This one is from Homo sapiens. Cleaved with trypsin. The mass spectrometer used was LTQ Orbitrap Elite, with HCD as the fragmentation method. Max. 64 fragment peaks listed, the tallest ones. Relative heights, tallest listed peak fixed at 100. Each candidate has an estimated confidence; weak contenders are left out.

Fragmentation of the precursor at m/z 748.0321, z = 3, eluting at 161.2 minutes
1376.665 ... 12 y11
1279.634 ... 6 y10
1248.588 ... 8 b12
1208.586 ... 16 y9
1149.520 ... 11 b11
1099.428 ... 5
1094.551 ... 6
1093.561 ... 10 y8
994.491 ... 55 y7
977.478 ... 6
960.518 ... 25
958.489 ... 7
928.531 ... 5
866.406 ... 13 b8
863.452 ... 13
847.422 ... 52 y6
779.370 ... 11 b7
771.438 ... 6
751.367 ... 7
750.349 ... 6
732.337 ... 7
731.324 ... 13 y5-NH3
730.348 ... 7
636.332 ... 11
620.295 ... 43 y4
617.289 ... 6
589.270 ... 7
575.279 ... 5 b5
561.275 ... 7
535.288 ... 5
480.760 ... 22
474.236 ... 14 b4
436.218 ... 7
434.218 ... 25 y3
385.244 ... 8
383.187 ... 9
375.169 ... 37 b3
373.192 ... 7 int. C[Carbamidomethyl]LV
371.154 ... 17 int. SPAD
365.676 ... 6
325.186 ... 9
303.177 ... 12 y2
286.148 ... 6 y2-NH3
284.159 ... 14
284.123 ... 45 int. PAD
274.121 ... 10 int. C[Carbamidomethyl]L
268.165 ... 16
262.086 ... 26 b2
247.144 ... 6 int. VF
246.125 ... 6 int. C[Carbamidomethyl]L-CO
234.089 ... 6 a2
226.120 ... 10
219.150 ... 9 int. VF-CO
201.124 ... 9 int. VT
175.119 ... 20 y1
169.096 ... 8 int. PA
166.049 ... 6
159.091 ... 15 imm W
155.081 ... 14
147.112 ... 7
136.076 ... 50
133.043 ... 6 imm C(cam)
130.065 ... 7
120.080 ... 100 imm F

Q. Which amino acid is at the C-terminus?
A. Residue: arginine (R).

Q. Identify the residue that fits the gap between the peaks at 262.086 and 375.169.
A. Taking the difference yields 113.083, in agreement with leucine or isoleucine (L/I), residue mass 113.084.

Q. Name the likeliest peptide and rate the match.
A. TC[Carbamidomethyl]LVTGFSPADVFVQWMQR (prob. 99%)

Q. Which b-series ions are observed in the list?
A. b2, b3, b4, b5, b7, b8, b11 and b12.

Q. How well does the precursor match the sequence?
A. From the calculated m/z, 748.0310, an error of +1.5 ppm follows.